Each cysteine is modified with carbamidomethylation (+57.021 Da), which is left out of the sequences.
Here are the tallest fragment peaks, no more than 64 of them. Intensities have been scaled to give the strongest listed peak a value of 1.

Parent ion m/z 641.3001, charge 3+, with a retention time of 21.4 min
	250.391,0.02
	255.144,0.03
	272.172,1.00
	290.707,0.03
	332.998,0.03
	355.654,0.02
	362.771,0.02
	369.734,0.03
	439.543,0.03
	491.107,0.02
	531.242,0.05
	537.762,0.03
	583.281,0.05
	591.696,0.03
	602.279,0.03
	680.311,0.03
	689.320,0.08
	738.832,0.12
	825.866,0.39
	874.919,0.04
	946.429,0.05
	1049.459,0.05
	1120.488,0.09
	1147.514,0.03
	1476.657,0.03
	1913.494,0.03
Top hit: SSPTMARCSAAKETGDPR
Assignment confidence: tentative
Measured neutral mass: 1920.878 Da
Ions assigned: 255.144 [y2-NH3], 272.172 [y2], 583.281 [y16+++], 680.311 [b13-H2O++], 689.320 [b13++], 825.866 [b16++], 1049.459 [b10], 1120.488 [b11]

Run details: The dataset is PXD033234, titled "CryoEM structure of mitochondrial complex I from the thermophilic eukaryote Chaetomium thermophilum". The sample was prepared from Thermochaetoides thermophila. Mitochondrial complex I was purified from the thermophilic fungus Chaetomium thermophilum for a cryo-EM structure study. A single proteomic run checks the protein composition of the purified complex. Sample conditions: material: purified mitochondrial complex I. The digest was prepared with trypsin. Spectra from Orbitrap Fusion Lumos, fragmentation method HCD.